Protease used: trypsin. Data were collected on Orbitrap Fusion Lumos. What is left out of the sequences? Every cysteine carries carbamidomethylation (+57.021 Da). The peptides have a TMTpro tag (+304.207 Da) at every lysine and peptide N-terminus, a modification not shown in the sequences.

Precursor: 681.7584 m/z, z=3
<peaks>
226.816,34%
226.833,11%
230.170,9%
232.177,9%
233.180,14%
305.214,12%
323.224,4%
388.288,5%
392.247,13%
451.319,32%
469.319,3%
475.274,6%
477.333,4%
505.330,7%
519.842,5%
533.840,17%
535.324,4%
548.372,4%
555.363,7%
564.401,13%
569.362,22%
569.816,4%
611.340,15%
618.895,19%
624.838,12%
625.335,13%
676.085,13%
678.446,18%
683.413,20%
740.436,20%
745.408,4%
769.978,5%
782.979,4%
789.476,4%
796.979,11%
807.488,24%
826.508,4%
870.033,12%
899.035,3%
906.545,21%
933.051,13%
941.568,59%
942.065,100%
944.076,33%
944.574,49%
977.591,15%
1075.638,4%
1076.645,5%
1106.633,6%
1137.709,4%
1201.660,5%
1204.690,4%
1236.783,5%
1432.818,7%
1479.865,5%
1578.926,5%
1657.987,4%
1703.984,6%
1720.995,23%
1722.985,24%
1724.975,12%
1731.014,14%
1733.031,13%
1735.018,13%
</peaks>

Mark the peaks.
{"305.214": "whole tag", "392.247": "b(1)", "451.319": "y(1)", "469.319": "b(3)++", "477.333": "a(2)", "505.330": "b(2)", "533.840": "b(4)++", "564.401": "y(2)", "569.362": "b(5)++", "618.895": "b(6)++", "676.085": "parent-NH3+++", "678.446": "y(3)", "683.413": "b(7)++", "740.436": "b(8)++", "769.978": "y(8)++", "789.476": "y(4)-H2O", "796.979": "b(9)++", "807.488": "y(4)", "826.508": "y(9)++", "906.545": "y(5)", "977.591": "y(6)", "1106.633": "y(7)", "1137.709": "b(5)", "1236.783": "b(6)", "1479.865": "b(8)"}

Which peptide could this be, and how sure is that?
SIKEAVENLK - 99%

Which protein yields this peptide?
3-ketoacyl-acyl carrier protein reductase (fabG, Q6MQQ5), residues 204 to 213.

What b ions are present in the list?
b1, b2, b3, b4, b5, b6, b7, b8 and b9.

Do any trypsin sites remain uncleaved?
Uncut after K3; total 1.

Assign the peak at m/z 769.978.
m/z 769.978, ion y(8)++, the last 8 residues (KEAVENLK), charge 2+.